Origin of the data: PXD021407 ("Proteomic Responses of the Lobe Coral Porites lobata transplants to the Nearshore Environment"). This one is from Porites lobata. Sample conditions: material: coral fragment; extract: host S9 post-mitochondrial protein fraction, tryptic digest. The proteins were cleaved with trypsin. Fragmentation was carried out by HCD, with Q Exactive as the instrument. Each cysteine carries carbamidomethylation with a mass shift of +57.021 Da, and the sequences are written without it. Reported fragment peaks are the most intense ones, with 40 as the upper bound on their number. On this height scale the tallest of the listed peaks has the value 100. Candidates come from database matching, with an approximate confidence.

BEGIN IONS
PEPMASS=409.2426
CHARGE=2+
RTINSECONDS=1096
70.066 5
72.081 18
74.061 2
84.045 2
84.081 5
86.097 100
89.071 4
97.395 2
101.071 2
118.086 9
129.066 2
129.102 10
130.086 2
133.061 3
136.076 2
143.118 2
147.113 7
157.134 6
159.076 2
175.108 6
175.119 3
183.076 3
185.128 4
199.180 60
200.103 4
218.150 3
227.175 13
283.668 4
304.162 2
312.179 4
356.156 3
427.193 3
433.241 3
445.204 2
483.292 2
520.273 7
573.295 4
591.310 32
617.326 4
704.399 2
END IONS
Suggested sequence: LIASGGTAK (very high)
Modifications: none
Error: +0.2 ppm
Intensity explained: 74%
Backbone bonds with an ion: 6 of 8
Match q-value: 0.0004
Protein match: Bifunctional purine biosynthesis protein ATIC (PLOB_00023321, A0ABN8RPI5)
Taxon: Porites lobata
Measured neutral mass: 816.471 Da
Ions assigned:
147.113	y1
218.150	y2
433.241	y5
520.273	y6
591.310	y7
704.399	y8
227.175	b2
129.102	y1-H2O
130.086	y1-NH3
573.295	y7-H2O
199.180	a2
157.134	int(IA-CO)
159.076	int(AS)
185.128	int(IA)
74.061	Imm-T
84.081	Imm-K-NH3
86.097	Imm-L/I